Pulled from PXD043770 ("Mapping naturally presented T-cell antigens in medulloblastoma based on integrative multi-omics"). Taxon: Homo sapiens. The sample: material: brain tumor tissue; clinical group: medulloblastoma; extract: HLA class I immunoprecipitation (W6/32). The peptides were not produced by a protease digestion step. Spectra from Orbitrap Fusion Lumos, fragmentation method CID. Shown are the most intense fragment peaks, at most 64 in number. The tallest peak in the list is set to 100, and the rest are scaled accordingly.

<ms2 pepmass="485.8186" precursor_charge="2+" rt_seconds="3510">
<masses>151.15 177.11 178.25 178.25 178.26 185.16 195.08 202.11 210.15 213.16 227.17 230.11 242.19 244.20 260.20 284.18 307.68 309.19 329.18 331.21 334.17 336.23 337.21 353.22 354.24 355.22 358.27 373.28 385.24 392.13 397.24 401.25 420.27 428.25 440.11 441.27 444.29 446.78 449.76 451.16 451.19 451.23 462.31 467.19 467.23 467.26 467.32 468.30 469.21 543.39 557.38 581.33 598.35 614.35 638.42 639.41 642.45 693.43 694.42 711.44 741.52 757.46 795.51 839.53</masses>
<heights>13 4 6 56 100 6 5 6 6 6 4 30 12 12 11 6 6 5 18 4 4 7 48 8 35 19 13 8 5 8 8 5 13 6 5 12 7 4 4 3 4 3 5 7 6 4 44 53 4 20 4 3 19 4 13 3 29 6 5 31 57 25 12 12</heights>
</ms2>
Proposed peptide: TQVVGILKI
Estimated confidence: confident
Mods: none
Chemical formula: C45H83N11O12
Error: +0.4 ppm
Share of listed intensity explained: 31%
Bond coverage: 6 of 8
Organism: Homo sapiens
Observed mass: 969.623 Da
Ion assignments: {"y7": 741.52, "b7": 711.44, "b2": 230.11, "y6": 642.45, "y5": 543.39, "b6": 598.35, "b3": 329.18, "b8++": 420.27, "y2-H2O": 242.19, "b8": 839.53, "y2": 260.20, "y3": 373.28, "b7-H2O": 693.43, "b4": 428.25, "b7-NH3": 694.42, "b5-H2O": 467.26, "b6-NH3": 581.33}